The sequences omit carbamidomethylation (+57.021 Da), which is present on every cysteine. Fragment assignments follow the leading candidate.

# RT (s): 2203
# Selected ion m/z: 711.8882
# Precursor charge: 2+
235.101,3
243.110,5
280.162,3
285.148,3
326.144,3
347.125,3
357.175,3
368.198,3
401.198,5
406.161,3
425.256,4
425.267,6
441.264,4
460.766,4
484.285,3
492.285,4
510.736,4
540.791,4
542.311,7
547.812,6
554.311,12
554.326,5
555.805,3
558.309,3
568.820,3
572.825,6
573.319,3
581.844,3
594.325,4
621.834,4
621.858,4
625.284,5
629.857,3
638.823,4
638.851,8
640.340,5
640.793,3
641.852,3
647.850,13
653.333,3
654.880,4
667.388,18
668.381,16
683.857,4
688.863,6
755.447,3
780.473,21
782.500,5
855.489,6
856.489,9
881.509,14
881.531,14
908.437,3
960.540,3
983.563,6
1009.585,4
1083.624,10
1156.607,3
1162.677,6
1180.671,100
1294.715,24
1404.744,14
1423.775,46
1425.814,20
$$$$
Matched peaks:
* 1180.671 = y10
* 1294.715 = y11
* 780.473 = y6
* 667.388 = y5
* 881.531 = y7
* 647.850 = y11 2+
* 554.311 = y4
* 1083.624 = y9
* 638.851 = y11-H2O 2+
* 542.311 = y9 2+
* 425.267 = y3
* 1162.677 = y10-H2O
* 243.110 = b3
* 625.284 = b7-H2O
* 441.264 = y7 2+
Shortlist:
1. GANPTTTLLEHLR | 0.99
Modifications: none | Precursor error: -0.6 ppm | Explained intensity: 47% | Protein: Xanthine dehydrogenase small subunit (CCNA_02702, A0A0H3CB95) | Position in protein: 18-30 | Species: Caulobacter vibrioides | Observed mass: 1421.762 Da | Residues the ladder does not order: G1-A2, H11-R13

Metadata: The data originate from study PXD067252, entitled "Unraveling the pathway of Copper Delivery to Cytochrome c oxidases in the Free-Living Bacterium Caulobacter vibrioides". The material is from Caulobacter vibrioides NA1000. Experimental condition: strain: NA1000; material: whole cells. Digest: trypsin. Instrument | timsTOF Pro.